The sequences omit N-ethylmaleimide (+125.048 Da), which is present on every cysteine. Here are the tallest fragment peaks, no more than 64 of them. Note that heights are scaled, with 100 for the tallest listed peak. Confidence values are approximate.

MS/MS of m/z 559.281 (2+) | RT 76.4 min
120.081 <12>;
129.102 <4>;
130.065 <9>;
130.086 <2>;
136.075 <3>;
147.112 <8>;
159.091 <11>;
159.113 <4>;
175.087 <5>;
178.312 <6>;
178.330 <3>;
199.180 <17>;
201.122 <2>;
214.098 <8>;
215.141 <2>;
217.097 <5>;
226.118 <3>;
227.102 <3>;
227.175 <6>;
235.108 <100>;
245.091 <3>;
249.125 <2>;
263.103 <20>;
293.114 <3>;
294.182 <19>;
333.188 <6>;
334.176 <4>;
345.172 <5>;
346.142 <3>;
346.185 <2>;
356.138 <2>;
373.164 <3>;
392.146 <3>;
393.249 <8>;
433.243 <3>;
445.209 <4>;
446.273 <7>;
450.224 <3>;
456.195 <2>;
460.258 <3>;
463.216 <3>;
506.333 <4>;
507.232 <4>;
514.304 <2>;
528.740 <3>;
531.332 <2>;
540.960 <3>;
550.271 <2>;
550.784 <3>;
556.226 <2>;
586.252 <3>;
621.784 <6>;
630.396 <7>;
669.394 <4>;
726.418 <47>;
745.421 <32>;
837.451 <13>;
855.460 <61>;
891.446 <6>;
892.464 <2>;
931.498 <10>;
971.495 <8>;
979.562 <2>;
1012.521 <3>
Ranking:
1) DFEGYLVFK [firm, 99%]
Monoisotopic mass: 1116.5492 Da
Backbone bonds with an ion: 7 of 8
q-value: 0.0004
Measured neutral mass: 1116.547 Da
Annotation:
147.112 → y1
294.182 → y2
393.249 → y3
506.333 → y4
669.394 → y5
726.418 → y6
855.460 → y7
263.103 → b2
392.146 → b3
129.102 → y1-H2O
130.086 → y1-NH3
837.451 → y7-H2O
245.091 → b2-H2O
235.108 → a2
550.271 → precursor-H2O^2
334.176 → internal GYL
433.243 → internal GYLV
463.216 → internal EGYL
120.081 → immonium F
136.075 → immonium Y

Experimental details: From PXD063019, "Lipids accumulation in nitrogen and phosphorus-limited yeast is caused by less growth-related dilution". The study covers Yarrowia lipolytica and Rhodotorula toruloides. Sample details: strain: IFO0880; material: cells; method: label-free data-dependent acquisition, Orbitrap Fusion Lumos. The digestion used trypsin. Acquired with HCD fragmentation.